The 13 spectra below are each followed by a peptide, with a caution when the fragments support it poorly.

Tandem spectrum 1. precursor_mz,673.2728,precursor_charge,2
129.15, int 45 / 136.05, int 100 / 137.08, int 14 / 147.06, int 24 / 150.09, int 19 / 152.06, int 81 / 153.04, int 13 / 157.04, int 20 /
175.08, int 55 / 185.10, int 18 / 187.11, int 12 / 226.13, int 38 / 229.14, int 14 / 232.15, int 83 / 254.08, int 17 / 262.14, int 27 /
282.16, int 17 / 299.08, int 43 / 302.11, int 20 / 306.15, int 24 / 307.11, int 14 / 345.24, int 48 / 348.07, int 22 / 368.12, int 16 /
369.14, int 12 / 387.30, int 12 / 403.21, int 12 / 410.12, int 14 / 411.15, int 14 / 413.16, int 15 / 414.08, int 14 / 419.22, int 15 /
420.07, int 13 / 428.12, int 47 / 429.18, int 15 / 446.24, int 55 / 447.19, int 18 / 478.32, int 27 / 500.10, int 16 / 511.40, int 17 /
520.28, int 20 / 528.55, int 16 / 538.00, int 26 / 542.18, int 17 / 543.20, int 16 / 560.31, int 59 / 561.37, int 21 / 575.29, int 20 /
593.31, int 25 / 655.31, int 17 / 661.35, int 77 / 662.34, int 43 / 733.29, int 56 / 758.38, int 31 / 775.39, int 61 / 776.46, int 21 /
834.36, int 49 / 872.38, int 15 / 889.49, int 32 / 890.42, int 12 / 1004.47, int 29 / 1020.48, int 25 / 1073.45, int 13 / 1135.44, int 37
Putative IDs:
* SS[Phospho]SDNNTNTLGR [toss-up]
* S[Phospho]SSDNNTNTLGR [long shot]
* SSS[Phospho]DNNTNTLGR [long shot]
The peaks do not settle the modification site.
Peak identities (first sequence): 157.04: b2-H3PO4 | 175.08: y1 | 232.15: y2 | 345.24: y3 | 446.24: y4 | 447.19: y4 M+1 | 560.31: y5 | 561.37: y5 M+1 | 661.35: y6 | 662.34: y6 M+1 | 775.39: y7 | 776.46: y7 M+1 | 872.38: y8-NH3 | 889.49: y8 | 890.42: y8 M+1 | 1004.47: y9 | 1073.45: b11-H3PO4 or y10-H2O

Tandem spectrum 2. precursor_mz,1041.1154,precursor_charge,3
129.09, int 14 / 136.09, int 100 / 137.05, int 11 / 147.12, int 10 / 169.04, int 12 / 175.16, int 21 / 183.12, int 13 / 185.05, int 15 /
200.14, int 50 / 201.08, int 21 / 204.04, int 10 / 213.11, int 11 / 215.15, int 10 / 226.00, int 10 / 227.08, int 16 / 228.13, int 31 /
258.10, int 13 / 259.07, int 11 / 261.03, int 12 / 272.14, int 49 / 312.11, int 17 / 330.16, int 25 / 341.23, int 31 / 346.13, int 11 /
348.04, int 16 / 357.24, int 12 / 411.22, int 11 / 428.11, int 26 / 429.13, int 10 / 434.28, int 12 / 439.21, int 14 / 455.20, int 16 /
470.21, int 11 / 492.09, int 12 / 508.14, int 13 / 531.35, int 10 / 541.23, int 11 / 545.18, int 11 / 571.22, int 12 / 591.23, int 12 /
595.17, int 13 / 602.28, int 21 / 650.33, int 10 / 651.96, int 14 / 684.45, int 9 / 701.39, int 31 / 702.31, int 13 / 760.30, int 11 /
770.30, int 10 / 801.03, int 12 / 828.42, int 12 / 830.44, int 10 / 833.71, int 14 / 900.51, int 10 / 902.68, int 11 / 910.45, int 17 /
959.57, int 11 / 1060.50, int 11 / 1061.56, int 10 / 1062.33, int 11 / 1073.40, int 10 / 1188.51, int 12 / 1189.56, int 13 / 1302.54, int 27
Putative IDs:
* NIIEATHMYDNVAEACSTTEEVFNS[Phospho]PR [near certain]
Molecular formula: C128H198N35O50PS2 | Error: +1.2 ppm
Peak identities: 136.09: Imm-Y | 175.16: y1 | 200.14: a2 | 228.13: b2 | 272.14: y2 | 341.23: b3 or y3-H3PO4 | 439.21: y3 | 455.20: y4-H3PO4 | 470.21: b4 | 541.23: b5 | 602.28: y5-H3PO4 | 651.96: b11++ | 701.39: y6-H3PO4 or b12++ | 830.44: y7-H3PO4 | 910.45: b8 or y16++ | 1060.50: y9-H3PO4 | 1073.40: b9 | 1188.51: b10 | 1302.54: b11

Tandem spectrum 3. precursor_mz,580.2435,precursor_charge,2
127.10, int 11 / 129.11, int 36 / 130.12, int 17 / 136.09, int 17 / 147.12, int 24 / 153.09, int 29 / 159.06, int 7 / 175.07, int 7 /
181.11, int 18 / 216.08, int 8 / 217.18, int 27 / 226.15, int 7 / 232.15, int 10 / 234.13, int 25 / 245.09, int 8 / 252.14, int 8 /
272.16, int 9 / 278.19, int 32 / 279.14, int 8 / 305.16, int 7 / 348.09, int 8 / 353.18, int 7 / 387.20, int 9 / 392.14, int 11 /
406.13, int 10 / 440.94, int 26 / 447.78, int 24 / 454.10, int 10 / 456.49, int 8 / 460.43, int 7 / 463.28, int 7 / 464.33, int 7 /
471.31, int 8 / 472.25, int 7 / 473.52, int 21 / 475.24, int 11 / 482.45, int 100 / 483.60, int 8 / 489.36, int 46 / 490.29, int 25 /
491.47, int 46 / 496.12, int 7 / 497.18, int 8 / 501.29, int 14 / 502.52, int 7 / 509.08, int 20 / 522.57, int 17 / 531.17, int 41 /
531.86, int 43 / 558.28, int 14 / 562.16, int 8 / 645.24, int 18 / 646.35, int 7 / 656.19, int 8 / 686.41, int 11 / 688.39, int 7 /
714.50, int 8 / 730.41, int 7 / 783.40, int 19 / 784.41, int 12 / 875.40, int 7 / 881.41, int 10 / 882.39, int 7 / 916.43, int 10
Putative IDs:
* T[Phospho]PPKS[Phospho]PSASK [near certain]
Molecular formula: C43H76N12O21P2 | Error: +0.1 ppm
Peak identities: 129.11: y1-H2O | 147.12: y1 | 181.11: b2-H3PO4 | 216.08: y2-H2O | 217.18: y2-NH3 | 234.13: y2 | 245.09: y5++ | 278.19: b3-H3PO4 | 305.16: y3 | 348.09: a3 | 392.14: y4 | 406.13: b4-H3PO4 | 471.31: y5-H2O | 489.36: y5 | 531.17: prec-H3PO4++ | 558.28: y6-H3PO4 | 656.19: y6 | 686.41: y7-H3PO4 | 783.40: y8-H3PO4 | 881.41: y8

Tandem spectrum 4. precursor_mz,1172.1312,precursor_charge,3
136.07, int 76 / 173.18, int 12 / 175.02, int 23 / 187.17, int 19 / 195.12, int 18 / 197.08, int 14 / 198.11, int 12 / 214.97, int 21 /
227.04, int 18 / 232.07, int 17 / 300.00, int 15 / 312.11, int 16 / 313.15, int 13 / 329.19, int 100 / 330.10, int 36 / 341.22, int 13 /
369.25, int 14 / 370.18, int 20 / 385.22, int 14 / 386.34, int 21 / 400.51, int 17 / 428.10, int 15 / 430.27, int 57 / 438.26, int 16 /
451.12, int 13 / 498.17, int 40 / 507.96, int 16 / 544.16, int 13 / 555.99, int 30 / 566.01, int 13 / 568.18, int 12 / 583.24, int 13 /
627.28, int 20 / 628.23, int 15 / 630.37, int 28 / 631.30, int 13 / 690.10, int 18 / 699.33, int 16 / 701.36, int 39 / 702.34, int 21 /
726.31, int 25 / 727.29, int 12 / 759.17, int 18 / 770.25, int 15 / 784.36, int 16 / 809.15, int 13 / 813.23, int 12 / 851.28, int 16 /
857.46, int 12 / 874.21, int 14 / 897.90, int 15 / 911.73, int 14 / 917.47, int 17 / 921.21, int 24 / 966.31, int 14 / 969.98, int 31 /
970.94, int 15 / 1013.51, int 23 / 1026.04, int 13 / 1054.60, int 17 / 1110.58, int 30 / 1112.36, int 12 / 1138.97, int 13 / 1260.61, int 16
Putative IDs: no peptide assigned

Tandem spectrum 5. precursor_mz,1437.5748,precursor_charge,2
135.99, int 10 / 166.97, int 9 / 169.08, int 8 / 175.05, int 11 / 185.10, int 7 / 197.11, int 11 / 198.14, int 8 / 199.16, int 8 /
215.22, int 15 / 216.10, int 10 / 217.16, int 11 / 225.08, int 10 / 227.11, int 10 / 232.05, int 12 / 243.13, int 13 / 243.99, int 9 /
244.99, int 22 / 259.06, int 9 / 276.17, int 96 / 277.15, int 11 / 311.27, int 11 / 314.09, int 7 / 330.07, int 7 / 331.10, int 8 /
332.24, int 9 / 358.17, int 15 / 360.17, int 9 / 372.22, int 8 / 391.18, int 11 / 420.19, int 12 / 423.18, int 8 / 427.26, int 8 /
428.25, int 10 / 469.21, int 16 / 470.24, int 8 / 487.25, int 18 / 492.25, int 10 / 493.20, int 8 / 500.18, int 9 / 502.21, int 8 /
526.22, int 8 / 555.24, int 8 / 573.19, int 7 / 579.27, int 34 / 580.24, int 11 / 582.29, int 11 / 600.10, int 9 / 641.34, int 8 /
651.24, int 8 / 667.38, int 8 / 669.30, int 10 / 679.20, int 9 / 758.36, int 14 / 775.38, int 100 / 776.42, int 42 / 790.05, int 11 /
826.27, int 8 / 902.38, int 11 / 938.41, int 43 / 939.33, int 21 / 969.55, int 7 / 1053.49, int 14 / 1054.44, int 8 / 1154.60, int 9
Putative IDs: none found

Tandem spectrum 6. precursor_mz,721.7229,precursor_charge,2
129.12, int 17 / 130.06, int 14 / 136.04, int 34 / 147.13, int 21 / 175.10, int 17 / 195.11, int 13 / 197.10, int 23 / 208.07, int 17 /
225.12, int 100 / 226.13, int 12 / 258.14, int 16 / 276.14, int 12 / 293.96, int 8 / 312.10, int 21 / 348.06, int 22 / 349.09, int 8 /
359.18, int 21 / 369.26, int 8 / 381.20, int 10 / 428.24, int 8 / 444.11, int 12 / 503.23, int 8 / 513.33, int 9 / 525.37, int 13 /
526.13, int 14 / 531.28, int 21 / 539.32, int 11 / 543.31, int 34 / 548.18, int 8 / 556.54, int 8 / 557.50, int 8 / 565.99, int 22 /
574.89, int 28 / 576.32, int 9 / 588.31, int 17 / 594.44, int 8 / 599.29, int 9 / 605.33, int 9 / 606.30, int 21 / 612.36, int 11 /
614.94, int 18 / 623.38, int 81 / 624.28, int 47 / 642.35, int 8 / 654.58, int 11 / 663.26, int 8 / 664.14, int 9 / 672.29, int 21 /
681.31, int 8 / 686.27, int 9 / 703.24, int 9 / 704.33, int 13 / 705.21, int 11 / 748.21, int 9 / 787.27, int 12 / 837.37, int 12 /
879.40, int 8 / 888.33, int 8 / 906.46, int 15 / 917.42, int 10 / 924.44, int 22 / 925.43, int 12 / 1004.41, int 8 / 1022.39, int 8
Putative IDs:
* SHSS[Phospho]S[Phospho]SSPS[Phospho]PSR [long shot]
* SHS[Phospho]SS[Phospho]SSPS[Phospho]PSR [long shot]
* SHSS[Phospho]SS[Phospho]SPS[Phospho]PSR [long shot]
* SHSS[Phospho]S[Phospho]SS[Phospho]PSPSR [long shot]
The peaks do not settle the modification site.
Peak identities (first sequence): 175.10: y1 | 197.10: a2 | 225.12: b2 | 312.10: b3 | 359.18: y3 | 381.20: b4-H3PO4 | 428.24: y4-H3PO4 | 526.13: y4 | 548.18: b5-H3PO4 | 612.36: y6-H3PO4 | 623.38: y5

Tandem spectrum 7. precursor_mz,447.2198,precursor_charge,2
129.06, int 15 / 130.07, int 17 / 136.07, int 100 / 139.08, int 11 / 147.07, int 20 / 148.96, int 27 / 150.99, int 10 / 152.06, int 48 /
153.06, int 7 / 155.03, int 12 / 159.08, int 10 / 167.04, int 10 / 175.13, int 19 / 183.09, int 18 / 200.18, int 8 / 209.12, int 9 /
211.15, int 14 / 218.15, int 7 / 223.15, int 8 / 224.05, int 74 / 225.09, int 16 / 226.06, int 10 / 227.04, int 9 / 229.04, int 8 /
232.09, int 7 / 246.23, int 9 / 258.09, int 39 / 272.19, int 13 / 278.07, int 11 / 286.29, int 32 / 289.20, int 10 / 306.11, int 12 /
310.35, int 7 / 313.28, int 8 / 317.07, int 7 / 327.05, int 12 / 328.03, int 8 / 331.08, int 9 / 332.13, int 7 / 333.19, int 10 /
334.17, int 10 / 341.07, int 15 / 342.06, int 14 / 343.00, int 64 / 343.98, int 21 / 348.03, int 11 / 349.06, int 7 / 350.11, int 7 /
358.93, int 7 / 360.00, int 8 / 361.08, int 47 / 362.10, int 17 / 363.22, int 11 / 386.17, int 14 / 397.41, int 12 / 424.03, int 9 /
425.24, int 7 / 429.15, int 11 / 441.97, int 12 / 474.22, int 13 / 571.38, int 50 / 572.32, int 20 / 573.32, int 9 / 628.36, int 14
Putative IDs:
* S[Phospho]PGPIVSR with an M+1 precursor [near certain]
Molecular formula: C35H62N11O14P
Peak identities: 167.04: b2-H3PO4 | 175.13: y1 | 224.05: b3-H3PO4 | 286.29: y5++ | 361.08: y3 | 474.22: y4 | 571.38: y5 | 572.32: y5 M+1 | 628.36: y6

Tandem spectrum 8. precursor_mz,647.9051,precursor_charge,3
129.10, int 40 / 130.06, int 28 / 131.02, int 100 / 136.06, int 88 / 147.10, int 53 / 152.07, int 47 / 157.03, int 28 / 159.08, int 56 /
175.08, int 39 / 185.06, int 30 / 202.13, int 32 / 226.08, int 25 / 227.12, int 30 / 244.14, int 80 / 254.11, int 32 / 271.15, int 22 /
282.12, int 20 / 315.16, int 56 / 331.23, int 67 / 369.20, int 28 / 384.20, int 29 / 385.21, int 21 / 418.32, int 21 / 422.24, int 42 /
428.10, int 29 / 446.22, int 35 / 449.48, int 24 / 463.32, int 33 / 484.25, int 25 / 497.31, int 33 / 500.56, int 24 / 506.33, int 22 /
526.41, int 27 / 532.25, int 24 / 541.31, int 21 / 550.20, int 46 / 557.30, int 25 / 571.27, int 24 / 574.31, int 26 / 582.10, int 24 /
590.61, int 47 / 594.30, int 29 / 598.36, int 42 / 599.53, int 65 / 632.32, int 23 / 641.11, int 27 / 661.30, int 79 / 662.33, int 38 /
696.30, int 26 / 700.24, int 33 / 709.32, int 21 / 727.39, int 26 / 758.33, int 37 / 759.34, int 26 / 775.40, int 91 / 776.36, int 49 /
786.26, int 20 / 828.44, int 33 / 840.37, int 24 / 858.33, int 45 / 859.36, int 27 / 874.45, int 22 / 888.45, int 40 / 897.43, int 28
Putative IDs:
* SAS[Phospho]SDT[Phospho]SEELNSQDSPK [long shot]
* SASS[Phospho]DTS[Phospho]EELNSQDSPK [long shot]
* SAS[Phospho]SDTS[Phospho]EELNSQDSPK [long shot]
* SASS[Phospho]DT[Phospho]SEELNSQDSPK [long shot]
The peaks do not settle the modification site.
Peak identities (first sequence): 129.10: y1-H2O | 131.02: a2 | 147.10: y1 | 159.08: b2 | 227.12: y2-NH3 | 244.14: y2 | 315.16: b4-H3PO4 | 331.23: y3 | 446.22: y4 | 463.32: b8++ | 557.30: y5-NH3 | 574.31: y5 | 632.32: b11-H2O++ | 641.11: b11++ | 661.30: y6 | 662.33: y6 M+1 | 775.40: y7 | 776.36: y7 M+1 | 888.45: y8

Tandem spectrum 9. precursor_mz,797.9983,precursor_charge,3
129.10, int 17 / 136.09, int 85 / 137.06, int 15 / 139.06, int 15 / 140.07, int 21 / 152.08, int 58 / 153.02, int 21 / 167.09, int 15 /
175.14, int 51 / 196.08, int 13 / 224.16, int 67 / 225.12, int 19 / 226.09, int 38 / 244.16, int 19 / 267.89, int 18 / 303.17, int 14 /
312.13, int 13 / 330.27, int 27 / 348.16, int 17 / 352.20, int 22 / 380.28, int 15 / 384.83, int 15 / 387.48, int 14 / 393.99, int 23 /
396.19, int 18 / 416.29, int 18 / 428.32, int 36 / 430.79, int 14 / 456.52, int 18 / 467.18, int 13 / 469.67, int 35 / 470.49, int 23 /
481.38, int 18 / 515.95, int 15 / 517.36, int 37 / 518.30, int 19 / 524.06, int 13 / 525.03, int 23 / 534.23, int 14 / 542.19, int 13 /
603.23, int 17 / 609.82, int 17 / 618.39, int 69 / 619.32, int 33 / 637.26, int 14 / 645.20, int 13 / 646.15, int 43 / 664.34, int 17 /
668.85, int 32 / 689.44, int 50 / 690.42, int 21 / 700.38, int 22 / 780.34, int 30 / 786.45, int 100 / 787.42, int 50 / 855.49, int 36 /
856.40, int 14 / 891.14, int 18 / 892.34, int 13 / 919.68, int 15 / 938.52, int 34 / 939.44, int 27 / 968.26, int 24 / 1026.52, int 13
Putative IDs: no confident match

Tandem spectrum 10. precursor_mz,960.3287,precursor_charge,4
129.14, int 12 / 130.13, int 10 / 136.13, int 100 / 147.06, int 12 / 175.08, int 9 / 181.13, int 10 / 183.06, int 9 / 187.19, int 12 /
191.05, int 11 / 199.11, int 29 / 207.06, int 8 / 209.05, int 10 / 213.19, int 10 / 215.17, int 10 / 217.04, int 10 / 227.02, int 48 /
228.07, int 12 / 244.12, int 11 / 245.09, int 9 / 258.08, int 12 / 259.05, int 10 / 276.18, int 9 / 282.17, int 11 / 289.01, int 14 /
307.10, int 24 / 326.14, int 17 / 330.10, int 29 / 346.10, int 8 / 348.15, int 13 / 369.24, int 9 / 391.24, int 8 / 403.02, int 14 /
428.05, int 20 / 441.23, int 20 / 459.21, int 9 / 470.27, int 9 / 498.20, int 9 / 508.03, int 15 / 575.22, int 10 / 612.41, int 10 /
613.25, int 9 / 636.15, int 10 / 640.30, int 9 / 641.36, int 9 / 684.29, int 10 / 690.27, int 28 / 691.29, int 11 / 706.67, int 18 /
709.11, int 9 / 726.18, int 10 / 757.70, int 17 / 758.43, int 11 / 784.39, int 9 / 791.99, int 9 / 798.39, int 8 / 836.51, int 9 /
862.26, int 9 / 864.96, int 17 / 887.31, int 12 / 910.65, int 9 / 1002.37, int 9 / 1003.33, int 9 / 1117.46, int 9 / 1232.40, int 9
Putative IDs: not identified

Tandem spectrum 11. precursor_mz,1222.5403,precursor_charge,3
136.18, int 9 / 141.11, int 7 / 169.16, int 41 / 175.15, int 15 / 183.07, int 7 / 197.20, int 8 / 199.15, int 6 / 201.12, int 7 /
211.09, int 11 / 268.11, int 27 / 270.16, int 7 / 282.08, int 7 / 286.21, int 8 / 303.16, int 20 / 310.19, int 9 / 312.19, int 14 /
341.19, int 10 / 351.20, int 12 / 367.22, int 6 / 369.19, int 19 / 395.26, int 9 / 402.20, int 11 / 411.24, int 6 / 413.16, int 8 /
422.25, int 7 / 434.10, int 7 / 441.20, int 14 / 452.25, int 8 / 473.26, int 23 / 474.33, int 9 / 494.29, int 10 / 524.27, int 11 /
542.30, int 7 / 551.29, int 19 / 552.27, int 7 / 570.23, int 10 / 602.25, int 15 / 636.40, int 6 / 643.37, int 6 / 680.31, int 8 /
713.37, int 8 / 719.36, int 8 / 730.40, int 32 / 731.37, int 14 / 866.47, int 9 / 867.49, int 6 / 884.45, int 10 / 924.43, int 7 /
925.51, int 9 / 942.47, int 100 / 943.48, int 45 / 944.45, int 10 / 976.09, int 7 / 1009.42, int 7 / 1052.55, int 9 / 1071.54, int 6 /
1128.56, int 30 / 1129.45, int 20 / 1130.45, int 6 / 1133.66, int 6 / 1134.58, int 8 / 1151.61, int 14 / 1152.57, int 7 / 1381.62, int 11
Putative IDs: no peptide assigned

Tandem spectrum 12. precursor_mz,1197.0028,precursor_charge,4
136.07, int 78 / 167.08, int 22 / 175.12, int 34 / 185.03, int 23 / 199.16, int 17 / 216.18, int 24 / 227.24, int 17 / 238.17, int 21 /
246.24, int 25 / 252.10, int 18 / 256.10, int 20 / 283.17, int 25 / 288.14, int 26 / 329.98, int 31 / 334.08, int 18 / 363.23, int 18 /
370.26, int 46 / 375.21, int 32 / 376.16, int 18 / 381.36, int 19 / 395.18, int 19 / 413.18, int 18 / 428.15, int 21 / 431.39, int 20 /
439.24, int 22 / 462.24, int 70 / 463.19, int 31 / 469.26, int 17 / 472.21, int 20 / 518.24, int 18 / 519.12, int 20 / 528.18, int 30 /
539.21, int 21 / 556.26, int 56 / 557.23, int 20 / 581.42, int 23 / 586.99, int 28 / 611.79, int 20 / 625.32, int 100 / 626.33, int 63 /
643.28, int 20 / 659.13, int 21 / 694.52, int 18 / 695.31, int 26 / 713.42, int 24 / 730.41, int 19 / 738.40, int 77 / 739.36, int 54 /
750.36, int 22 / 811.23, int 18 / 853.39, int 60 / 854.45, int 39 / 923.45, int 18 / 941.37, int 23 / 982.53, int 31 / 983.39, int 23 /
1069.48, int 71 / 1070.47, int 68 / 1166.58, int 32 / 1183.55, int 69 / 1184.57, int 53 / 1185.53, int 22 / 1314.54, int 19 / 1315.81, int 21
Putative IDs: none found

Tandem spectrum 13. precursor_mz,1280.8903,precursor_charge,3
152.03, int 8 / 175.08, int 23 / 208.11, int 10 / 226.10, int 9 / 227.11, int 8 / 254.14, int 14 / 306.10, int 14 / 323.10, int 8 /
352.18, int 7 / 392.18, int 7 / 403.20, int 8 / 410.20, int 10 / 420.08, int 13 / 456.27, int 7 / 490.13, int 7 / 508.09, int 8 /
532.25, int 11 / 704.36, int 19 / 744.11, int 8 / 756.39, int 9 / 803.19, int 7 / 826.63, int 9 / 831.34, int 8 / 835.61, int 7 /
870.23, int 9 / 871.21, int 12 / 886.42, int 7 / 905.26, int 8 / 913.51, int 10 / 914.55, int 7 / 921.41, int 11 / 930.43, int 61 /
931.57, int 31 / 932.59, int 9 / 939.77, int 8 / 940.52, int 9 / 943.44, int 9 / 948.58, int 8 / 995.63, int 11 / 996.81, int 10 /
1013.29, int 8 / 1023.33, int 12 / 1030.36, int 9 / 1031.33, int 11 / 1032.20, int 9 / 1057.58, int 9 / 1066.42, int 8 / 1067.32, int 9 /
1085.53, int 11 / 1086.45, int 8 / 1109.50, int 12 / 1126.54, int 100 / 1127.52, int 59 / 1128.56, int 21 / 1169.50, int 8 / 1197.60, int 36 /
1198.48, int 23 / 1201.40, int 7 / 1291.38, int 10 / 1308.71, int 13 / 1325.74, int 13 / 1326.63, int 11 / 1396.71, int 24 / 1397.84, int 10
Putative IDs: unassigned

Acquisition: The origin of the sample is Mus musculus. Instrument = Orbitrap Fusion Lumos. Fragments were measured at unit resolution, so match them within 0.5 m/z.